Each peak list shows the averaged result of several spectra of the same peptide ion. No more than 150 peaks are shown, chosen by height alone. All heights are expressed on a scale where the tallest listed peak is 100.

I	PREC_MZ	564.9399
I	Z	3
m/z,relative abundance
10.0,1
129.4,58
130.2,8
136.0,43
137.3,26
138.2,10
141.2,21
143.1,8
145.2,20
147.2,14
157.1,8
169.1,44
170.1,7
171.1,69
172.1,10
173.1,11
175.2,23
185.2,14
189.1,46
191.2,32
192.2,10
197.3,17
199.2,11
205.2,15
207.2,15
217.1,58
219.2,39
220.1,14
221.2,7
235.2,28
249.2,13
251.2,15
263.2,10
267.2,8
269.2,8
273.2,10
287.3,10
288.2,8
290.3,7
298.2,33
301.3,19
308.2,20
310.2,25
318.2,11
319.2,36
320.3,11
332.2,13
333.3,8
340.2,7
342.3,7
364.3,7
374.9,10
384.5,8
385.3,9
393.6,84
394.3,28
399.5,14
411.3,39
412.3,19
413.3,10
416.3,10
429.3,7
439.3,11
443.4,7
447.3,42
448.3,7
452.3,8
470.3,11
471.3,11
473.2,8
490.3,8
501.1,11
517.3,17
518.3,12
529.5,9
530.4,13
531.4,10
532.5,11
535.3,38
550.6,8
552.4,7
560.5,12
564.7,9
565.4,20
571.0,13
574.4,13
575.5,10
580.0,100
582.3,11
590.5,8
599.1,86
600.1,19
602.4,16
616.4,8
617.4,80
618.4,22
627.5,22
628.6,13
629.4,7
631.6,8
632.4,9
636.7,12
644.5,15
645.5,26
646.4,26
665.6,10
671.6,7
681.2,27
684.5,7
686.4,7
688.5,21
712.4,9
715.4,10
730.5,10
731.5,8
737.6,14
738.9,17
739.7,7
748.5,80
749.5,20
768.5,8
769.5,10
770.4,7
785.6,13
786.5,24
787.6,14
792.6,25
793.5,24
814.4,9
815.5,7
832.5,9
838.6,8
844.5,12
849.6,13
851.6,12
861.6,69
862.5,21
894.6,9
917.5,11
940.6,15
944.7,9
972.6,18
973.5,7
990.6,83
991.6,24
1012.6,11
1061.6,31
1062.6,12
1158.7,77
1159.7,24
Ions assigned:
147.2 y1 +K
310.2 y2 +Y
447.3 y3 +H
560.5 y4 +L
617.4 y5 +G
748.5 y6 +M
861.6 y7 +L
990.6 y8 +E
1061.6 y9 +A
1158.7 y10 +P
580.0 y10++
665.6 y12++ +GN
738.9 y13++ +F
217.1 b2 +TD
364.3 b3 +F
535.3 b5 +GN
632.4 b6 +P
832.5 b8 +AE
429.3 y3-H2O
517.3 b5-H2O
686.4 b7-NH3
814.4 b8-H2O
189.1 a2
136.0 imm. Y
448.3 y3 iso1
618.4 y5 iso1
749.5 y6 iso1
862.5 y7 iso1
991.6 y8 iso1
1062.6 y9 iso1
1159.7 y10 iso1
Hits:
* TDFGNPAELMGLHYK 0.99
Mods: none
Monoisotopic mass: 1691.7977 Da
Intensity explained: 35%
Bond coverage: 12 of 14

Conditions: Species: Zea mays. Fragmentation | HCD. The fragment scans are low resolution (about ±0.5 m/z).